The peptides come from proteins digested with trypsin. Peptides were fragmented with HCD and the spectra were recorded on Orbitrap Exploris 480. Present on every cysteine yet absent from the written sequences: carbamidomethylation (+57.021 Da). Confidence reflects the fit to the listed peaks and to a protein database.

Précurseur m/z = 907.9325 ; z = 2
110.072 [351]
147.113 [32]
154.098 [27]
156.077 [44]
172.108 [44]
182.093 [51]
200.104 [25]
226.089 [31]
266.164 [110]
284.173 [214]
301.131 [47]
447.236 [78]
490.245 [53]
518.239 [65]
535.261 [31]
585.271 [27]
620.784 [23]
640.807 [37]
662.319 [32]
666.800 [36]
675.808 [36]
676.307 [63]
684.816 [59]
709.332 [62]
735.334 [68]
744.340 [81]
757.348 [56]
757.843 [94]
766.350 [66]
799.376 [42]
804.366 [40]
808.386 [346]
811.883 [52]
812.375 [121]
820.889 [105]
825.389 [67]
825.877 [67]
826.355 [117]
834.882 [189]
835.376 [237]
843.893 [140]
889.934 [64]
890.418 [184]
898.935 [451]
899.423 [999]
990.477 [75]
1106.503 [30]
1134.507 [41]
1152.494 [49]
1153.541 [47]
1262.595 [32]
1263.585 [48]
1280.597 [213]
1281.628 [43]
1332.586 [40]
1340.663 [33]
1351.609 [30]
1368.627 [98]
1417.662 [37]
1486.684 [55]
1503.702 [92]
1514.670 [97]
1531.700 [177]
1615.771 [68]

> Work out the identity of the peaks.
110.072 imm(H)
147.113 y1
172.108 a2
182.093 b2-H2O
200.104 b2
284.173 y2
301.131 YH internal
447.236 y3
518.239 b5-NH3
535.261 b5
620.784 b11 2+
640.807 y10 2+
662.319 y5
675.808 b12-H2O 2+
676.307 b12-NH3 2+
684.816 b12 2+
709.332 y11 2+
757.348 b13-H2O 2+
757.843 b13-NH3 2+
766.350 b13 2+
799.376 y13-H2O 2+
808.386 y13 2+
825.389 y6
825.877 b14-H2O 2+
826.355 b14-NH3 2+
834.882 b14 2+
835.376 y14-NH3 2+
843.893 y14 2+
898.935 precursor-H2O 2+
899.423 precursor-NH3 2+
990.477 b9
1153.541 b10
1262.595 y10-H2O
1263.585 y10-NH3
1280.597 y10
1351.609 b12-NH3
1368.627 b12
1417.662 y11
1503.702 a13
1514.670 b13-NH3
1531.700 b13
1615.771 y13

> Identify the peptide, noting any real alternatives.
#1 QAPTHPSRDYSQYHK - 99%

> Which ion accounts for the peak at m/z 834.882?
What appears at m/z 834.882 is b14 2+, namely the first 14 residues (QAPTHPSRDYSQYH), charge 2+.

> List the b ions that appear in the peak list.
b2, b5, b9, b10, b11, b12, b13 and b14.

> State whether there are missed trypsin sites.
1, on the C-terminal side of R8.

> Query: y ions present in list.
y1, y2, y3, y5, y6, y10, y11, y13 and y14.